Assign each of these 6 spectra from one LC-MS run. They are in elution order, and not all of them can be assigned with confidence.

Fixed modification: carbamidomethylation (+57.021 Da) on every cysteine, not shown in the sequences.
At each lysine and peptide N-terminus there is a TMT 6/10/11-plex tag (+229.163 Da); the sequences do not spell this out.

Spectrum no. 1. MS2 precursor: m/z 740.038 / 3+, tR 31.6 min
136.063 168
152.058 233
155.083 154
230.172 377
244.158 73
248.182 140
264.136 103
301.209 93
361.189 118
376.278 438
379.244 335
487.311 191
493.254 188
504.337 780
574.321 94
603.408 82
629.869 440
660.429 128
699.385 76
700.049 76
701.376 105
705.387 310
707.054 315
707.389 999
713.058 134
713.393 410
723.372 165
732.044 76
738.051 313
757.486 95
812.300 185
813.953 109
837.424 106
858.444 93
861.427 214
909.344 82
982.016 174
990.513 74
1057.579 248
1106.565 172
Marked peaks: {"y4": 493.254, "y8": 861.427, "b1 +A": 301.209, "b8-98^2": 629.869, "b12-98^2": 813.953, "precursor-98^3": 707.054, "whole tag": 230.172, "precursor-98^3 13C": 707.389}
Potential peptides: {"AMTVEKAS(ph)PVGDGNFR via the M+1 peak": "45%"}

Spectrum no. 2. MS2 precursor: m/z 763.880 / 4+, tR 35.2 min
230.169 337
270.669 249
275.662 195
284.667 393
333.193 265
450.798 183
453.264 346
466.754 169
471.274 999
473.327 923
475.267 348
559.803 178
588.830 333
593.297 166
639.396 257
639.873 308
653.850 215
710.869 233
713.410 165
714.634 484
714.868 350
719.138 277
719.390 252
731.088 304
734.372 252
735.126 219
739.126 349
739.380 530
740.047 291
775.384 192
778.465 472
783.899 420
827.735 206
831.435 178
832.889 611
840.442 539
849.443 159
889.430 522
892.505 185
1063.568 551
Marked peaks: {"y2 +PK": 473.327, "b3 +GPS": 471.274, "b6 +PPL": 778.465, "b7 +N": 892.505, "b9 +GN": 1063.568, "y4-98": 639.396, "y7-98^2": 559.803, "y12-98^2": 832.889, "y13-98^2": 889.430, "b3-18": 453.264, "precursor-98^4": 739.126, "whole tag": 230.169, "precursor-98^4 13C": 739.380}
Potential peptides: {"GPSPPLNGNILSCSPDRRS(ph)PS(ph)PK via the M+1 peak": "75%", "GPSPPLNGNILSCS(ph)PDRRSPS(ph)PK via the M+1 peak": "5%"}
Protein: Microtubule-associated protein 1A (MAP1A, P78559); Residues: 2072-2094

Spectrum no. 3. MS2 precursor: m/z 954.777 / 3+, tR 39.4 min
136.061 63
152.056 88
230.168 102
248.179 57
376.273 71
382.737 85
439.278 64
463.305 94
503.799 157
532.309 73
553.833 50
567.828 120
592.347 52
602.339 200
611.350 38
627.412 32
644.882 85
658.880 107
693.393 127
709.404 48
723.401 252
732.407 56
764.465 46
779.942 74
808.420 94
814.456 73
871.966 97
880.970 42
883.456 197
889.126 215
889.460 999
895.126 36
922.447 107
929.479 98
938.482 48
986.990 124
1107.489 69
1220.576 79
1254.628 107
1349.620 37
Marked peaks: {"y1 +K": 376.273, "y2 +S": 463.305, "y3 +E": 592.347, "y4 +T": 693.393, "y5 +D": 808.420, "b3 +RQL": 627.412, "b4 +H": 764.465, "b4^2": 382.737, "b5^2 +L": 439.278, "b6^2 +E": 503.799, "b7^2 +G": 532.309, "b8^2 +A": 567.828, "y8-98": 1107.489, "y9-98": 1220.576, "y10-98": 1349.620, "b9-98^2": 602.339, "b10-98^2": 658.880, "b11-98^2": 723.401, "b12-98^2": 779.942, "whole tag": 230.168}
Potential peptides: {"RQLHLEGAS(ph)LELS(ph)DDDTESK via the M+1 peak": "98%"}
Elemental formula: C108[13C]8H193N29[15N]2O48P2; Calculated mass: 2860.3299 Da; Protein: Myosin-10 (MYH10, P35580); Residues: 1944-1963

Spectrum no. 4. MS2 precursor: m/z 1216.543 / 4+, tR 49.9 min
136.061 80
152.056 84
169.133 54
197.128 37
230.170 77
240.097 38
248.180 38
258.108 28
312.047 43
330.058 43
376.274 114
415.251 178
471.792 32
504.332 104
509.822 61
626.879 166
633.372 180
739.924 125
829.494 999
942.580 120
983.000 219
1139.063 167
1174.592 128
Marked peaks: {"y1 +K": 376.274, "y2 +Q": 504.332, "y3 +E": 633.372, "y5 +PV": 829.494, "y5^2": 415.251, "y6 +I": 942.580, "y6^2": 471.792, "b5^2": 509.822, "b7^2 +PH": 626.879, "b9^2 +PE": 739.924, "b13^2": 983.000, "int PV-28": 169.133, "int PV": 197.128, "int EQ-18": 240.097, "int EQ": 258.108, "whole tag": 230.170}
Potential peptides: {"LKNGFPHPEPDCNPS(ph)EAASEES(ph)NS(ph)EIEQEIPVEQK": "20%", "LKNGFPHPEPDCNPS(ph)EAAS(ph)EESNS(ph)EIEQEIPVEQK": "20%", "LKNGFPHPEPDCNPS(ph)EAAS(ph)EES(ph)NSEIEQEIPVEQK": "20%", "LKNGFPHPEPDCNPSEAAS(ph)EES(ph)NS(ph)EIEQEIPVEQK": "20%"}
Protein: Nucleolar RNA helicase 2 (DDX21, Q9NR30); Residues: 150-184

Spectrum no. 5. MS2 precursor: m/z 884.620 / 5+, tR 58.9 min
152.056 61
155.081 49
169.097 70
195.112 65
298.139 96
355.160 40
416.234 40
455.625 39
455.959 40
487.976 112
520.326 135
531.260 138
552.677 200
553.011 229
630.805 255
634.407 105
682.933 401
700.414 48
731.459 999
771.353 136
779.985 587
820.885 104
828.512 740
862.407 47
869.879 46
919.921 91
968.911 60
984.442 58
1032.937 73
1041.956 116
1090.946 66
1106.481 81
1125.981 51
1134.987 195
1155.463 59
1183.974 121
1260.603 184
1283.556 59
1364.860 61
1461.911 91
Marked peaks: {"y6": 700.414, "y9^2 +PKL": 634.407, "y10 +P": 1364.860, "y10^2": 682.933, "y10^3": 455.625, "y11 +P": 1461.911, "y11^2": 731.459, "y11^3": 487.976, "y12^2 +P": 779.985, "y12^3": 520.326, "y13^2 +P": 828.512, "y13^3": 552.677, "b2 +AD": 416.234, "b3 +D": 531.260, "b9": 1260.603, "b9^2": 630.805, "b13^2": 869.879, "b12-98^2": 771.353, "b13-98^2": 820.885, "b15-98^2": 968.911, "b17-98^2": 1090.946, "b18-98^2": 1155.463, "b19-98^2": 1183.974, "int GP": 155.081, "int PA": 169.097, "int PP": 195.112, "int PAE": 298.139, "int EGPA": 355.160, "y10^3 13C": 455.959, "y13^3 13C": 553.011}
Potential peptides: {"ADDFPVRDDPS(ph)DVT(ph)DEDEGPAEPPPPPKLPLPAFR via the M+2 peak": "90%"}
Elemental formula: C185[13C]8H294N44[15N]2O68P2; Calculated mass: 4416.0646 Da; Protein: Rab-like protein 6 (RABL6, Q3YEC7); Residues: 586-620

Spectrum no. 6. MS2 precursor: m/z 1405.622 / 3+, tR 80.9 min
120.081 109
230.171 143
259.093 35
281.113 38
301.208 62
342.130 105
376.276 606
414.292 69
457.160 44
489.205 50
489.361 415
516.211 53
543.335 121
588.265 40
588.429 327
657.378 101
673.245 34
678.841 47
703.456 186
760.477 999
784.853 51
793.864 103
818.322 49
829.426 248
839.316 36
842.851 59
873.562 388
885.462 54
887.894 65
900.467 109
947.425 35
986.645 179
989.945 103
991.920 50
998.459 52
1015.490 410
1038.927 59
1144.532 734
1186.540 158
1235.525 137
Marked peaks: {"y1 +K": 376.276, "y2 +L": 489.361, "y3 +V": 588.429, "y4 +D": 703.456, "y5 +G": 760.477, "y6 +L": 873.562, "y7 +L": 986.645, "b1 +A": 301.208, "b2 +L": 414.292, "b3 +E": 543.335, "b4 +N": 657.378, "b6 +GD": 829.426, "b7 +A": 900.467, "b8 +D": 1015.490, "b9 +E": 1144.532, "b8-17": 998.459, "int EE": 259.093, "int DEP": 342.130, "int DPED": 457.160, "int PEDFV": 588.265, "Imm-F": 120.081, "whole tag": 230.171}
Potential peptides: {"ALENGDADEPS(ph)FSDPEDFVDDVS(ph)EEELLGDVLK via the M+1 peak": "40%", "ALENGDADEPSFS(ph)DPEDFVDDVS(ph)EEELLGDVLK via the M+1 peak": "30%", "ALENGDADEPS(ph)FS(ph)DPEDFVDDVSEEELLGDVLK via the M+1 peak": "20%"}
Protein: Eukaryotic translation initiation factor 3 subunit B (EIF3B, P55884); Residues: 142-174

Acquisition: Taxonomy: Homo sapiens. Sample conditions: strain: NCI-H1155; material: cells; health: lung cancer cell line; dose: 1 µM; time: 3 h; extract: IMAC phosphopeptide enrichment; tmt channels: DMSO vehicle, foretinib, cabozantinib (duplicates each). Digestion protease: trypsin. MS used: Q Exactive.